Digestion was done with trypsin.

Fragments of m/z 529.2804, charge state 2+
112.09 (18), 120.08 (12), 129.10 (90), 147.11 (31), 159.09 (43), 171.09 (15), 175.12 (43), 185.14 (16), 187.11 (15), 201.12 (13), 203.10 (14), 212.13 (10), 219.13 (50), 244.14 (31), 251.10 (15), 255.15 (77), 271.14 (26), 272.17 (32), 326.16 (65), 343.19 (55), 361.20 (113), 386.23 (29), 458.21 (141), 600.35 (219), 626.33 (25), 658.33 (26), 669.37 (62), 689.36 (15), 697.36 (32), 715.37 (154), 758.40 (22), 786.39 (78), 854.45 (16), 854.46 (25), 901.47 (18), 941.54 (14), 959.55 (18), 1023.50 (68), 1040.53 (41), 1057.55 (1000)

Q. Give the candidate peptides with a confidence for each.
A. WRDSLQPR
Conf.: near certain

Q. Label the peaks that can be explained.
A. 112.09: immonium R-NH3, 159.09: immonium W, 175.12: y1, 255.15: y2-NH3, 326.16: b2-NH3, 343.19: b2, 458.21: b3, 600.35: y5, 658.33: b5, 697.36: y6-H2O, 715.37: y6, 758.40: a6, 786.39: b6, 854.45: y7-NH3, 1057.55: precursor

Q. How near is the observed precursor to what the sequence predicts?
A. A theoretical m/z of 529.2805 puts the error at -0.2 ppm.

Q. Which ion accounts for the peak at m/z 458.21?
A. That peak, m/z 458.21, is b3: the first 3 residues (WRD), charge 1+.

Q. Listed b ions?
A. b2, b3, b5 and b6.

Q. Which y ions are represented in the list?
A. y1, y5 and y6.